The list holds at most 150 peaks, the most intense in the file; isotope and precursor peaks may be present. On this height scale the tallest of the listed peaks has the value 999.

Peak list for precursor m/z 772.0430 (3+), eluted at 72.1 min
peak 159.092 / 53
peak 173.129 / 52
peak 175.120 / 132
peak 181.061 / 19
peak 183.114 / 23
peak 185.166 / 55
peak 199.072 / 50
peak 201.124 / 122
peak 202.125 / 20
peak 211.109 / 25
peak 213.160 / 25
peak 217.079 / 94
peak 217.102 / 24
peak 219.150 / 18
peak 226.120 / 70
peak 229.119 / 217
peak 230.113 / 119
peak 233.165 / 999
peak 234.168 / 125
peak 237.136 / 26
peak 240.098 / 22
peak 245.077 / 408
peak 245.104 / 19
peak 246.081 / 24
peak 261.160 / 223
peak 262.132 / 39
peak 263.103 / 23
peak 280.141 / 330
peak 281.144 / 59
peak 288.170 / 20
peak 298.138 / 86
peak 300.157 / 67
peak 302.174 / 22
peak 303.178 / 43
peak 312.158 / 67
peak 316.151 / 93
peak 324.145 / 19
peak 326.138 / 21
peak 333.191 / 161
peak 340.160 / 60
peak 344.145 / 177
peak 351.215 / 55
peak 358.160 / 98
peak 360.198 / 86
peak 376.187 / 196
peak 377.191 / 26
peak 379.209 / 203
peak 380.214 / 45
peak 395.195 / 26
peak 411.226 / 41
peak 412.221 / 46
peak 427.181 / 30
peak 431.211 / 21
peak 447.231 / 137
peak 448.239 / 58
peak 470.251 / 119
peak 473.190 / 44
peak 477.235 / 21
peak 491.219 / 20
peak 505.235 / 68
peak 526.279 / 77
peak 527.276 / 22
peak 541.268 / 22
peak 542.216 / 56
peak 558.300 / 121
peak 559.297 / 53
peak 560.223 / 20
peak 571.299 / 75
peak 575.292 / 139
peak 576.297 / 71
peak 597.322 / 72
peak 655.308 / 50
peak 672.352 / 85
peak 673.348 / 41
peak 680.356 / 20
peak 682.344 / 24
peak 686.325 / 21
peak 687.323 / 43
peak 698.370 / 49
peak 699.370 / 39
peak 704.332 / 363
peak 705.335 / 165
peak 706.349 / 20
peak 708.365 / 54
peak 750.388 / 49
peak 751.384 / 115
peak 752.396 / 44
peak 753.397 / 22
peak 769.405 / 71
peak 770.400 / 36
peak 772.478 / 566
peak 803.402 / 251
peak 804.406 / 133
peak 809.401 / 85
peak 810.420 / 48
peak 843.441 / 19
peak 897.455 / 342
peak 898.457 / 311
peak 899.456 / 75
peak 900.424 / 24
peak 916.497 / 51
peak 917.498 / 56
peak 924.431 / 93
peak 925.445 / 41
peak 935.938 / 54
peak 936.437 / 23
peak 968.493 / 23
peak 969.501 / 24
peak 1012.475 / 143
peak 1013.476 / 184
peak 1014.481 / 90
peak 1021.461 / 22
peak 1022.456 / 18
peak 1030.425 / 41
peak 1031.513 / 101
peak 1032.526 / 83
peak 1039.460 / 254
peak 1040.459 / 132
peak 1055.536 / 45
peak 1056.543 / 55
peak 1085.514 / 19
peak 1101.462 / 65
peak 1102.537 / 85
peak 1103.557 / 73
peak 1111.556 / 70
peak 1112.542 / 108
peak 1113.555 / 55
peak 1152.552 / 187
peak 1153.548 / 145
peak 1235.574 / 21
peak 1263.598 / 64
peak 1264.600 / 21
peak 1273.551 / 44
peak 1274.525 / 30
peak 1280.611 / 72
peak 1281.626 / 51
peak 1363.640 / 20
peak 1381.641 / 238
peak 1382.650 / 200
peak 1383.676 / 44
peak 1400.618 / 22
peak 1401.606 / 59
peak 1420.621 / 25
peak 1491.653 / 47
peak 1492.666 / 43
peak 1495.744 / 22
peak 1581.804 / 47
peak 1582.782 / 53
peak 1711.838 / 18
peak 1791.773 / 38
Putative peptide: FLDEVESITQIDDTHTHWK
Est. probability: 0.90
Lower-ranked matches: none in contention
Formula: C103H152N26O35; Calculated mass: 2313.0913 Da; Cleavages seen: 13 of 18; Precursor neutral mass: 2313.107 Da; Residues whose order the peaks leave open: F1-L2, V5-I8, W18-K19
Fragment ions:
- 333.19: y2
- 470.25: y3
- 571.30: y4
- 708.37: y5
- 809.40: y6
- 924.43: y7
- 1039.46: y8
- 1152.55: y9
- 1280.61: y10
- 1381.64: y11
- 261.16: b2
- 376.19: b3
- 505.24: b4
- 1021.46: y8-H2O
- 1263.60: y10-NH3
- 1363.64: y11-H2O
- 233.17: a2
- 477.24: a4
- 298.14: VES-H2O internal
- 302.17: SIT internal
- 316.15: VES internal
- 326.14: DEV-H2O internal
- 340.16: THT internal
- 344.15: DEV internal
- 358.16: LDE internal
- 431.21: ESIT internal
- 473.19: DEVE internal
- 159.09: W immonium
- 234.17: a2 iso1
- 377.19: b3 iso1
- 1022.46: y8-H2O iso1
- 1040.46: y8 iso1
- 1153.55: y9 iso1
- 1264.60: y10-NH3 iso1
- 1382.65: y11 iso1

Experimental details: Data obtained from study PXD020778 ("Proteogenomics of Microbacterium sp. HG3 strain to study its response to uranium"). Material from Microbacterium sp. was analysed. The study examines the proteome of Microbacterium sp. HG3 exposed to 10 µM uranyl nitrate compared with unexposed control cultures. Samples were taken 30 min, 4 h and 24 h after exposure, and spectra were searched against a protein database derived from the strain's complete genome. Experimental condition: strain: HG3. Protease for the digest: trypsin. The data come from Q Exactive HF.